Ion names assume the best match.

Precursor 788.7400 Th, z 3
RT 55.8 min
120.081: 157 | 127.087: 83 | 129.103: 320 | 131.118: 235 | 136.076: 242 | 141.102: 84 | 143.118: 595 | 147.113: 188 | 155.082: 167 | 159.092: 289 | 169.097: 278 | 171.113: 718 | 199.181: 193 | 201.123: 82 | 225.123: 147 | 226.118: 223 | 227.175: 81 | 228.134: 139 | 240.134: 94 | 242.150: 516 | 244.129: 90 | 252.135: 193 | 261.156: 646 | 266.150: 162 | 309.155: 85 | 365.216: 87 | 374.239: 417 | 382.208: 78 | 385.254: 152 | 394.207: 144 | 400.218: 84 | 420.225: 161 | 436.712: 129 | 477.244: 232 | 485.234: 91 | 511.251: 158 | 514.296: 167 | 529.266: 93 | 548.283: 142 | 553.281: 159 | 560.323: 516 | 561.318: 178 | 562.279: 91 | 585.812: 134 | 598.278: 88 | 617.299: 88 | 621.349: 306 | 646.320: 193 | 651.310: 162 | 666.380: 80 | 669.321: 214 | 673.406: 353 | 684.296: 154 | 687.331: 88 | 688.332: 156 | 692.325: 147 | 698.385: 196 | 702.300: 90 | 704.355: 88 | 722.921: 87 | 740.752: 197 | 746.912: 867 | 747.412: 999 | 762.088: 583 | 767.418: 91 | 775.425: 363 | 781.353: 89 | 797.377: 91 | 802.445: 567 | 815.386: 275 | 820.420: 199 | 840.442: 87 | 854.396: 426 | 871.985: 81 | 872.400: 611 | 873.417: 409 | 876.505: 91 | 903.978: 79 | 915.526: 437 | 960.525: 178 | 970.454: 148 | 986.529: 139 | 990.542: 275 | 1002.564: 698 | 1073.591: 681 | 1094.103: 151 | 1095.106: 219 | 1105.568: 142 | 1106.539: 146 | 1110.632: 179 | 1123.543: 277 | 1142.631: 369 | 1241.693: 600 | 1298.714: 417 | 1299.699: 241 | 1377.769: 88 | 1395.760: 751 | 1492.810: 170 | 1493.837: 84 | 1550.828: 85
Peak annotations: 147.113 y1 +K, 261.156 y2 +N, 374.239 y3 +L, 560.323 y4 +W, 673.406 y5 +L, 802.445 y6 +E, 915.526 y7 +L, 1002.564 y8 +S, 1073.591 y9 +A, 1241.693 y11 +PA, 621.349 y11++, 1298.714 y12 +G, 1395.760 y13 +P, 698.385 y13++, 1492.810 y14 +P, 746.912 y14++, 775.425 y15++ +G, 171.113 b2 +AV, 242.150 b3 +A, 400.218 b5 +GT, 529.266 b6 +E, 687.331 b8 +SA, 815.386 b9 +Q, 872.400 b10 +G, 1123.543 b13 +PPG, 129.103 y1-H2O, 244.129 y2-NH3, 1377.769 y13-H2O, 382.208 b5-H2O, 511.251 b6-H2O, 598.278 b7-H2O, 669.321 b8-H2O, 797.377 b9-H2O, 854.396 b10-H2O, 143.118 a2, 127.087 internal GP-CO, 141.102 internal PA-CO, 155.082 internal GP, 169.097 internal PA, 201.123 internal SL, 226.118 internal GPA, 228.134 internal LN, 240.134 internal PAA, 252.135 internal GPP, 309.155 internal GPPG, 394.207 internal PGPAA, 420.225 internal PPGPA, 159.092 imm W, 747.412 y14++ isotope
Ranking:
#1 AVAGTESAQGPPGPAASLELWLNK	0.90
Modifications: none
Theoretical neutral mass: 2363.2121 Da
Bonds covered: 19 of 23
Protein's organism: Homo sapiens
Measured neutral mass: 2363.198 Da
Order not fixed by the main ion series: A1-V2, G4-T5, S7-A8, P14-A15

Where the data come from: Sample from Homo sapiens. Precursor fragmentation: HCD.